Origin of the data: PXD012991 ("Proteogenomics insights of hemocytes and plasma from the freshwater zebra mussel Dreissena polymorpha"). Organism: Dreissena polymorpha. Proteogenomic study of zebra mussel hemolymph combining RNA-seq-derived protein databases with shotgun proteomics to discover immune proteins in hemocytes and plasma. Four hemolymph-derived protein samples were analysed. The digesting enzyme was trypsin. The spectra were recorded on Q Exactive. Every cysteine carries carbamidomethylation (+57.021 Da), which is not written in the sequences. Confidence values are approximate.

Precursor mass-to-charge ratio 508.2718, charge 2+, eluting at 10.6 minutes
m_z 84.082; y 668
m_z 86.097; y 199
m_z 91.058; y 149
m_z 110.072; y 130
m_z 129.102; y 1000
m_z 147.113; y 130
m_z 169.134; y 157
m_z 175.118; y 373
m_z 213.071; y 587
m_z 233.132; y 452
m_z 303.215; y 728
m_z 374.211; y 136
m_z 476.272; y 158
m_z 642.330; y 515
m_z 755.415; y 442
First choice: M[Oxidation]LLSHDKR, 0.98
Modifications: oxidation on M1
Formula: C42H74N14O13S
Explained intensity: 65%
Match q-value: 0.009
Residues the ladder does not order: M1-L2, S4-D6
Peak annotations: Imm-K-NH3 at 84.082, Imm-L/I at 86.097, Imm-H at 110.072, y1 at 175.118, a2 at 233.132, y2 at 303.215, b3 at 374.211, p-CH4SO++ at 476.272, y5 at 642.330, y6 at 755.415